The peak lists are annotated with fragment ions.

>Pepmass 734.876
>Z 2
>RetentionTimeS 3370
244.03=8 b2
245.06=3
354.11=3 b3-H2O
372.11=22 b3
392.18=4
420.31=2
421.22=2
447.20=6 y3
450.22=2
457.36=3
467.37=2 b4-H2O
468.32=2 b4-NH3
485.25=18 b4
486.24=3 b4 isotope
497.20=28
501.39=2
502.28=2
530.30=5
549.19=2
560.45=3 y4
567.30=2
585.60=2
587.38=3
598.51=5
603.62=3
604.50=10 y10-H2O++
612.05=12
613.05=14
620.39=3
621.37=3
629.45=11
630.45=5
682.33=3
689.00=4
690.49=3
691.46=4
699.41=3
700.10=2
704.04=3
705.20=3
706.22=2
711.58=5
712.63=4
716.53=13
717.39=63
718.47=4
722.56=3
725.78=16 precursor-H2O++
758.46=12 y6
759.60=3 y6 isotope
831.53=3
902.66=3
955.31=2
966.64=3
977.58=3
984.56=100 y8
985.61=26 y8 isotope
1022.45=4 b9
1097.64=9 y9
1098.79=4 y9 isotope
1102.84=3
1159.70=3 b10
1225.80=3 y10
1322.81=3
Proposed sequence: (cam)-GEQLPEPTLHYK (low); else GE(cam)QLPEPTLHYK (very low)

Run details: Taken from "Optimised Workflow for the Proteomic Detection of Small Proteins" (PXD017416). The sample under study is from Bacillus subtilis subsp. subtilis str. 168. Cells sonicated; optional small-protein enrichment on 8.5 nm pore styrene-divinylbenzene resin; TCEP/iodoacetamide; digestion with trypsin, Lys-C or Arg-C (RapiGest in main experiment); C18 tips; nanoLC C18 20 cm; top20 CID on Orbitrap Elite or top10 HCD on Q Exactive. Conditions of this sample: strain: 168 trp+; material: cells; extract: trypsin digest; method: LTQ Orbitrap Elite, CID. The peptides come from proteins digested with trypsin. Fragmentation was carried out by CID. The fragment scans are low resolution (about ±0.5 m/z).